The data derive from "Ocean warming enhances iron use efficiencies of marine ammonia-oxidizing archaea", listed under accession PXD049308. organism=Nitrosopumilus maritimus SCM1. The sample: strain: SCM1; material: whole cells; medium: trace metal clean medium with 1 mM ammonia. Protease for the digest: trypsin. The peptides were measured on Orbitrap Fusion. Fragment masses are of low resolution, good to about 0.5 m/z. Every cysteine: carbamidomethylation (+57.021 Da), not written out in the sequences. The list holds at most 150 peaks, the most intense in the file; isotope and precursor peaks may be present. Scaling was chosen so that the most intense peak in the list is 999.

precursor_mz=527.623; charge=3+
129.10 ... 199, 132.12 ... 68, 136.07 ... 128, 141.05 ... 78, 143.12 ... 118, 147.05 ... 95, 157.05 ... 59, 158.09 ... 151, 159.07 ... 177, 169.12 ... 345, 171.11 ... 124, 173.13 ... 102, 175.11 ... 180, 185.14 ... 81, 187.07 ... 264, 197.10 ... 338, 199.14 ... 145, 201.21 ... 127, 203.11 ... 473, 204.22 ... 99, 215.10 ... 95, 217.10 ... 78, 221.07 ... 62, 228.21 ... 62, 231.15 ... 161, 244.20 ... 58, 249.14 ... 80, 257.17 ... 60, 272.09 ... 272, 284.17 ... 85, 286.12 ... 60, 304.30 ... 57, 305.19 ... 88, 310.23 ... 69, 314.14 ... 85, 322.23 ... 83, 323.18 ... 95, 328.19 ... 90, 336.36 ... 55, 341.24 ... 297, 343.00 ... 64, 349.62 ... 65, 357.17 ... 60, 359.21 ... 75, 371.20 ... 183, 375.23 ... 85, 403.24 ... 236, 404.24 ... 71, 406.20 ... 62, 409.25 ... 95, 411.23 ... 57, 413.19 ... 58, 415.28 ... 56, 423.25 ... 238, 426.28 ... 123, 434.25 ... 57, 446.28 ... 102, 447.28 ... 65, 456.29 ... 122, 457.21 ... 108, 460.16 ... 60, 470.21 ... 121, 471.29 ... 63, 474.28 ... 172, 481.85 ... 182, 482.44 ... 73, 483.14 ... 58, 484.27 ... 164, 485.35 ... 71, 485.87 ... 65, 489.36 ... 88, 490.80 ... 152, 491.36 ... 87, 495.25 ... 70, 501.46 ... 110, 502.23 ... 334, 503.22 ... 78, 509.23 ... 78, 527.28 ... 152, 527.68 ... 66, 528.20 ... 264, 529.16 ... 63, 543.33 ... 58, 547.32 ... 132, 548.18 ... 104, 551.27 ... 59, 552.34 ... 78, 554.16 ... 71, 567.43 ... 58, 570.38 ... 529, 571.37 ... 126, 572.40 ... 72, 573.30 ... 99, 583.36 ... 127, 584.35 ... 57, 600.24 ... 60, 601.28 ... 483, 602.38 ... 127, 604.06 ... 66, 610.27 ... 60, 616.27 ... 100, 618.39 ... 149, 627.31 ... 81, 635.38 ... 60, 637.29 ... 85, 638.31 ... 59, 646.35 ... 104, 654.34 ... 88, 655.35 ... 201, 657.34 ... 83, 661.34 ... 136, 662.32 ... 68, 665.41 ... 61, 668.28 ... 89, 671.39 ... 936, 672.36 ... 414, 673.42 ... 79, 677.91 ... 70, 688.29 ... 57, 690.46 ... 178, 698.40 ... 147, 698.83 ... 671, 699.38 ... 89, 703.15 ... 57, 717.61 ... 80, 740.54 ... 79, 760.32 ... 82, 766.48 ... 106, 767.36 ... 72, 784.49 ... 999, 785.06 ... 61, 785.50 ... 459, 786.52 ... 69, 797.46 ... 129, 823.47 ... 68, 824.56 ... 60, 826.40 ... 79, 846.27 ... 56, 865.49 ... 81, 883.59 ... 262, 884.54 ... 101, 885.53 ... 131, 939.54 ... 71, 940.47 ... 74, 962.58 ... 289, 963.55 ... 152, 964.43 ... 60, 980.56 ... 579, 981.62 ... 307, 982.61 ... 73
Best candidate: MVGDVVPVLTFTFR (near certain)
Modifications: none
Monoisotopic mass: 1579.8432 Da
Explained intensity: 39%
Cleavages seen: 11 of 13
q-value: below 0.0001
Precursor neutral mass: 1579.847 Da
Ions assigned: y1-NH3 (158.09); y1 (175.11); a2 (203.11); b2 (231.15); y2-NH3 (305.19); y2 (322.23); a4 (375.23); b4 (403.24); b4 iso1 (404.24); y3 (423.25); b5-H2O (484.27); b5-H2O iso1 (485.35); y8²⁺ (490.80); b5 (502.23); b5 iso1 (503.22); y4-H2O (552.34); y4 (570.38); y4 iso1 (571.37); b6-H2O (583.36); b6-H2O iso1 (584.35); b6 (601.28); b6 iso1 (602.38); y5-NH3 (654.34); y5 (671.39); y5 iso1 (672.36); b7 (698.40); y6-H2O (766.48); y6 (784.49); b8 (797.46); y7 (883.59); y7 iso1 (884.54); y8 (980.56); y8 iso1 (981.62)